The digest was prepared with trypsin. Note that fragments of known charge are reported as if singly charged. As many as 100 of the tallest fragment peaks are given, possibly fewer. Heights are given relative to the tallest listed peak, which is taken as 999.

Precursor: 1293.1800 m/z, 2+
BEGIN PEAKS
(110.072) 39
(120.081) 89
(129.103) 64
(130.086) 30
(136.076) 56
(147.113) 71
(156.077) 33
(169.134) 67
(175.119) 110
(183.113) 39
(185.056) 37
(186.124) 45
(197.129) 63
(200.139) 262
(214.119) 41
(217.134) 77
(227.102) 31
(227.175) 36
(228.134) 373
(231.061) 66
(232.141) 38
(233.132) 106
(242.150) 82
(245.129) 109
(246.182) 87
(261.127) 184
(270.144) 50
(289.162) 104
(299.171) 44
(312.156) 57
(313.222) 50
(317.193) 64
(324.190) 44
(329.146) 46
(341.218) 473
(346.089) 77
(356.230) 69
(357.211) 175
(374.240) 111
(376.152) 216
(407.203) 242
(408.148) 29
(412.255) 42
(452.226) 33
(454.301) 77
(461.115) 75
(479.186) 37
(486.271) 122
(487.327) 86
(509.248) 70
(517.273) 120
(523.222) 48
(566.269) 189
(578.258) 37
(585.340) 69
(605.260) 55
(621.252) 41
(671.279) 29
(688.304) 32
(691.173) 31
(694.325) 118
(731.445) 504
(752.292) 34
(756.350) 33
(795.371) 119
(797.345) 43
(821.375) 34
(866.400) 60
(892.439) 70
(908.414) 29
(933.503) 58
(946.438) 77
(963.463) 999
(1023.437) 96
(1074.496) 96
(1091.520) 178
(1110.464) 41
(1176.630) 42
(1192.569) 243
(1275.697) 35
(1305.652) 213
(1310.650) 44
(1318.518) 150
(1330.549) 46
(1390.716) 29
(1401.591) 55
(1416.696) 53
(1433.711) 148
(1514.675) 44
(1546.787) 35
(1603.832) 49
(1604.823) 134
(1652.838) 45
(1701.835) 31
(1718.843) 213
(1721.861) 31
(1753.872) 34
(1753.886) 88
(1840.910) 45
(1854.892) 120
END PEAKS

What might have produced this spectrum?
1) NLILAGYSPEHDVSGVSDPFLQVK - fairly high

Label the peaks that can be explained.
110.072 [immonium H], 120.081 [immonium F], 129.103 [y1-H2O], 130.086 [y1-NH3], 136.076 [immonium Y], 147.113 [y1], 200.139 [a2], 228.134 [b2], 242.150 [int(LAG)], 246.182 [y2], 313.222 [a3], 324.190 [b3-NH3], 341.218 [b3], 356.230 [y3-H2O], 357.211 [y3-NH3], 374.240 [y3], 454.301 [b4], 479.186 [int(PEHD)], 486.271 [int(PFLQ)], 487.327 [y4], 578.258 [int(PEHDV)], 585.340 [int(PFLQV)], 731.445 [y6], 933.503 [y8], 1176.630 [y11], 1275.697 [y12], 1310.650 [b12], 1390.716 [y13], 1652.838 [b16], 1721.861 [b17-H2O], 1753.872 [y16], 1840.910 [y17], 1854.892 [b18]

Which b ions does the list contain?
b2, b3, b4, b12, b16 and b18.

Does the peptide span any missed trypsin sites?
None.

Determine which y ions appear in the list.
y1, y2, y3, y4, y6, y8, y11, y12, y13, y16 and y17.

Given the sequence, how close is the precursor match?
The m/z calculates to 1293.1659, so the error is +10.9 ppm.